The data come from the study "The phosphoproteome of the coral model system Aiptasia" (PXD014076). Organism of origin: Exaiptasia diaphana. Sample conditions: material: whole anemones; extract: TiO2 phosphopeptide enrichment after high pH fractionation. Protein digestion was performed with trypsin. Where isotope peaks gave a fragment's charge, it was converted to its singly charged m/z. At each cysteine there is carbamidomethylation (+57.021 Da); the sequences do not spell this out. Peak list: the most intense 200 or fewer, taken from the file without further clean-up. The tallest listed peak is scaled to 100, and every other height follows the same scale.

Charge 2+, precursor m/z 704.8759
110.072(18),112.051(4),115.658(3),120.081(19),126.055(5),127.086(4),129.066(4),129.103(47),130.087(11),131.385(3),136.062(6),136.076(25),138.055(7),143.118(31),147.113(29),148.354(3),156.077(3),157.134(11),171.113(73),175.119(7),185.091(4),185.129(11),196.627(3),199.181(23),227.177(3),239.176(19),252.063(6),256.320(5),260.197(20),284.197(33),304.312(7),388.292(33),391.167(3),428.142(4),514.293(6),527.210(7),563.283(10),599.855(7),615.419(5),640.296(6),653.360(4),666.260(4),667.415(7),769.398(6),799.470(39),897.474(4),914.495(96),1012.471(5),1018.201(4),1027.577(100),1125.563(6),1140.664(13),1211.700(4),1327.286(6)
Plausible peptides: {"VAILDDS(ph)QVKLK": "99%"}
Precursor error: -0.1 ppm
Matched intensity: 73%
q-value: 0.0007
Protein match: b(0,+)-type amino acid transporter 1 (A0A913XJG3)
Location: 27-38
Protein's organism: Exaiptasia diaphana
Ions assigned: 129.103 y1-18, 130.087 y1-17, 143.118 a2, 147.113 y1, 157.134 AI-28 internal, 171.113 b2, 185.129 AI internal, 199.181 IL-28 internal, 227.177 IL internal, 260.197 y2, 284.197 b3, 388.292 y3, 514.293 y9-98(2+), 563.283 y9(2+), 615.419 y5, 799.470 y7-98, 914.495 y8-98, 1012.471 y8, 1027.577 y9-98, 1125.563 y9, 1140.664 y10-98, 1211.700 y11-98